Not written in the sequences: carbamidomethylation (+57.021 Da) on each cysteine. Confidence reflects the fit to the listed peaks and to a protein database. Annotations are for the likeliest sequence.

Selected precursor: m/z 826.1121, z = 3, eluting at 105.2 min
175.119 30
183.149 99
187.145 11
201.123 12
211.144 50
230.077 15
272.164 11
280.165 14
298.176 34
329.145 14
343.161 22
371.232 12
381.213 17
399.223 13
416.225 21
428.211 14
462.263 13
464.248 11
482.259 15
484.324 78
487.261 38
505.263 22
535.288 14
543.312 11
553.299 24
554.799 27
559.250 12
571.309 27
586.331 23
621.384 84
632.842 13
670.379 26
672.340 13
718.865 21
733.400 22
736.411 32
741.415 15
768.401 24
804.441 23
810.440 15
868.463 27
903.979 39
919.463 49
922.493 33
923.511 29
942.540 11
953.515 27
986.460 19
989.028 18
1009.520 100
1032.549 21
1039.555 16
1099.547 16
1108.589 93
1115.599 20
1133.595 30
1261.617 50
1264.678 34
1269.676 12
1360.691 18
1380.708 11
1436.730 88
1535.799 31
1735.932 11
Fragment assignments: y1 175.119; a2 183.149; LS internal 201.123; b2 211.144; GDG internal 230.077; b3-H2O 280.165; b3 298.176; VGDG internal 329.145; a4 371.232; b4-H2O 381.213; b4 399.223; b5-H2O 482.259; y4 484.324; y8^2 505.263; a6 543.312; b6-H2O 553.299; y9^2 554.799; b6 571.309; y5 621.384; y11^2 632.842; b7 670.379; y13^2 718.865; y6 736.411; b8 741.415; y14^2 768.401; b9-H2O 810.440; y16^2 868.463; y17^2 903.979; y7 922.493; y18^2 953.515; y19^2 989.028; y8 1009.520; y20^2 1039.555; y9 1108.589; y22^2 1133.595; y11 1264.678; b14 1269.676; y13 1436.730; y14 1535.799
Candidates, best first: {"PLSTTAVASLVGDGVVSWDHPIVR": "high"}
Elemental formula: C111H178N30O34
Calculated mass: 2475.3122 Da
Precursor mass error: +0.9 ppm
Matched intensity: 72%
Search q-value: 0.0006
Order taken from the database: P1-L2, S9-L10, G12-D13, P21-V23

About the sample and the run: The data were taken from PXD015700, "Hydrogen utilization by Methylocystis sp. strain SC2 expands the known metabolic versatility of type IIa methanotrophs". Source organism: Methylocystis hydrogenophila. Sample conditions: strain: SC2; material: cells. The proteins were cleaved with trypsin. Instrument | Q Exactive.